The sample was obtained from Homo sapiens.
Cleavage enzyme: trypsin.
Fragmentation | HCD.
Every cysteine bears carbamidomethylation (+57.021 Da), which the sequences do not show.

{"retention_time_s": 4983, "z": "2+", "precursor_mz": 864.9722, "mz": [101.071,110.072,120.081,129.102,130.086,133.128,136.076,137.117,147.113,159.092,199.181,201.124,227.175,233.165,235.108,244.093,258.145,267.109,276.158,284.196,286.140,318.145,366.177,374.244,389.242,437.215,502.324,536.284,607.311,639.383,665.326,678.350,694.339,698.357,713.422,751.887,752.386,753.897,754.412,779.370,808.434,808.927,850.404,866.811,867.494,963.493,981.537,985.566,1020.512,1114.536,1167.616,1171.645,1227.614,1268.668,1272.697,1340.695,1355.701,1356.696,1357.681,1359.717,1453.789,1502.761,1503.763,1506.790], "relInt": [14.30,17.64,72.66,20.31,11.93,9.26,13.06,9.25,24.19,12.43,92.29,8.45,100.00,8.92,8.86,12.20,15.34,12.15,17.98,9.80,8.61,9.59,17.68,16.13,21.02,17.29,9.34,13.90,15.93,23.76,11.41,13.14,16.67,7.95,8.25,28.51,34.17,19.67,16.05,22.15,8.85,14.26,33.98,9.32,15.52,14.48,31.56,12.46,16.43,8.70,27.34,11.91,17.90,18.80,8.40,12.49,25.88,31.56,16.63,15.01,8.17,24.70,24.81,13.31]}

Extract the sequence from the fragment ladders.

Precursor (2+) at m/z 864.9722: neutral mass 1727.930 Da.

y series, reading in from the C-terminus, initial value water plus a proton (19.018):
y1 147.113: +128.095 = K
y2 276.158: +129.045 = E
y3 389.242: +113.084 = L/I
y4 502.324: +113.082 = L/I
y5 639.383: +137.059 = H
y6 754.412: +115.029 = D
y7 867.494: +113.082 = L/I
y8 981.537: +114.043 = N
y9 1167.616: +186.079 = W
y10 1268.668: +101.052 = T
y11 1355.701: +87.033 = S
y12 1502.761: +147.060 = F
The gap from the last y ion to the whole peptide (MH+) is 226.18, which corresponds to a gap consistent with L/I + L/I

b ladder from the N-terminus, baseline proton = 1.007:
b2 227.175: +226.168 = a gap consistent with L/I + L/I
b3 374.244: +147.069 = F
b? 1227.614: +853.370 = a gap, left open
b? 1340.695: +113.081 = L/I
b? 1453.789: +113.094 = L/I
What remains between the final b ion and the whole peptide (MH+, less water)? 257.14 = perhaps E + K, or R + T (order unknown)

Combined: {226.168}FSTWNLDHLLEK. These steps give only the mass of each gap. L is written for L/I.

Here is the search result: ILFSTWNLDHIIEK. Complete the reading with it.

226.168 = IL (calculated 226.168)
Whole peptide: calculated 1727.925 Da, measured 1727.930.

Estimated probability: 99%
Explained peaks: 110.072 is immonium H | 120.081 is immonium F | 129.102 is y1-18 | 130.086 is y1-17 | 147.113 is y1 | 159.092 is immonium W | 199.181 is a2 | 227.175 is b2 | 235.108 is internal FS | 258.145 is y2-18 | 276.158 is y2 | 366.177 is internal LDH | 374.244 is b3 | 389.242 is y3 | 502.324 is y4 | 639.383 is y5 | 678.350 is y11(2+) | 751.887 is y12(2+) | 752.386 is y12(2+) iso1 | 754.412 is y6 | 808.434 is y13(2+) | 867.494 is y7 | 981.537 is y8 | 1167.616 is y9 | 1227.614 is b10 | 1268.668 is y10 | 1340.695 is b11 | 1355.701 is y11 | 1356.696 is y11 iso1 | 1453.789 is b12 | 1502.761 is y12 | 1503.763 is y12 iso1